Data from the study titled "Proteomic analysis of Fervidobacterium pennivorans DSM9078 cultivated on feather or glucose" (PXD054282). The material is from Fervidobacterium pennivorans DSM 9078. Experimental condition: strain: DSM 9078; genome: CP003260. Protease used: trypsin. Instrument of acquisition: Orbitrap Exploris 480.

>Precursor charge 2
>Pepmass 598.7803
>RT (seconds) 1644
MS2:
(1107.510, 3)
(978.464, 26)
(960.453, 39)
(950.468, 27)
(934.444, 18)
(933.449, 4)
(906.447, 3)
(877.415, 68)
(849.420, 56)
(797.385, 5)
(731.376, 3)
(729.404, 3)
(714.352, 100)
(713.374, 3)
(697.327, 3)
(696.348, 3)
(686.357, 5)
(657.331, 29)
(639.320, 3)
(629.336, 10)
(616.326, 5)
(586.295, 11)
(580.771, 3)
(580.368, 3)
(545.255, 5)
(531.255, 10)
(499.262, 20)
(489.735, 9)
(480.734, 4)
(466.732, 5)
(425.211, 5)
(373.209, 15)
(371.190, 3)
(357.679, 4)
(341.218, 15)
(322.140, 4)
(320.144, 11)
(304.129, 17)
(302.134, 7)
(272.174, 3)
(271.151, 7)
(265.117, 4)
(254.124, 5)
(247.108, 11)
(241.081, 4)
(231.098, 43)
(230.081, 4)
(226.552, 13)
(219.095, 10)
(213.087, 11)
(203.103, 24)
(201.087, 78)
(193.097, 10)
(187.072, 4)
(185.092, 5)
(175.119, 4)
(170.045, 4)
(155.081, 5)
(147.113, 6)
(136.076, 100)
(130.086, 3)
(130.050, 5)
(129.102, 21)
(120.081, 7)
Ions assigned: 219.095: y2 +EA; 320.144: y3 +T; 271.151: b2 +NR; 499.262: b4 +LD; 586.295: b5 +S; 657.331: b6 +A; 714.352: b7 +G; 357.679: b7^2+; 877.415: b8 +Y; 978.464: b9 +T; 489.735: b9^2+; 1107.510: b10 +E; 201.087: y2-H2O; 302.134: y3-H2O; 254.124: b2-NH3; 639.320: b6-H2O; 696.348: b7-H2O; 697.327: b7-NH3; 960.453: b9-H2O; 480.734: b9-H2O^2+; 545.255: b10-H2O^2+; 629.336: a6; 686.357: a7; 849.420: a8; 950.468: a9; 203.103: internal-TE-CO; 213.087: internal-TE-H2O; 231.098: internal-TE; 247.108: internal-YT-H2O; 265.117: internal-YT; 304.129: internal-GYT-H2O; 322.140: internal-GYT; 136.076: immonium Y
Top candidate: NRLDSAGYTEA
Confidence: 0.99
Modified residues: none | Chemical formula: C49H77N15O20 | Monoisotopic mass: 1195.5469 Da | Matched intensity: 79% | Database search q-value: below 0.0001 | Residues whose order the peaks leave open: N1-R2, L3-D4